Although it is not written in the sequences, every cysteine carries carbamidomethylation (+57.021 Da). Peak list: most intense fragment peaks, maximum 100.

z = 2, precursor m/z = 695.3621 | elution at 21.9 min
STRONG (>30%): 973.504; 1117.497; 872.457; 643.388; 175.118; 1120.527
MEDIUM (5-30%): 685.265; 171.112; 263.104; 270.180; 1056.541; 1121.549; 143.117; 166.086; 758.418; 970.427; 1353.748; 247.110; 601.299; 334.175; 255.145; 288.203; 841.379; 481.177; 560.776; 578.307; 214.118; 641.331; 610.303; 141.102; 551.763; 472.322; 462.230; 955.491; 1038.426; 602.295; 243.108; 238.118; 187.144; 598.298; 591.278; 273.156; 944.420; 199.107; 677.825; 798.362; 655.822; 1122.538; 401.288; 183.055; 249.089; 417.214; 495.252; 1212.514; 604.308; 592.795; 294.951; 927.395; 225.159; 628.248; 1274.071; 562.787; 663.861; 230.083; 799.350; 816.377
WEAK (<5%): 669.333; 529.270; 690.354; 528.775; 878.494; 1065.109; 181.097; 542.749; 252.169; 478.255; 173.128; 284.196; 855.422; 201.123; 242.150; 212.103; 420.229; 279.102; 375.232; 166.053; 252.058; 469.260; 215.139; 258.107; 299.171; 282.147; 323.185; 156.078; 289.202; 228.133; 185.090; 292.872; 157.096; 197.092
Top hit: GIVM[+15.9949]TNDGNAILR
Estimated confidence: 99%
Molecular formula: C57H100N18O20S
Calculated mass: 1388.7082 Da
Bonds covered: 10 of 12
Source protein: T-complex protein 1 subunit gamma (CCT3, P49368)
Protein's organism: Homo sapiens
Labelled peaks:
y1: 175.118
y2: 288.203
y3: 401.288
y4: 472.322
y6: 643.388
y7: 758.418
y8: 872.457
y9: 973.504
y10: 1120.527
y10^2: 560.776
y11^2: 610.303
b2: 171.112
b3: 270.180
b4: 417.214
y8-17: 855.422
y9-18: 955.491
y9-18^2: 478.255
y10-64: 1056.541
y10-64^2: 528.775
y10-18^2: 551.763
y11-64^2: 578.307
y11-18^2: 601.299
b3-18: 252.169
a2: 143.117
int(GNA): 243.108
int(VM[+15.9949]): 247.110
int(M[+15.9949]T): 249.089
int(NAI): 299.171

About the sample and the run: This one is from Homo sapiens. Note that fragmentation was by HCD.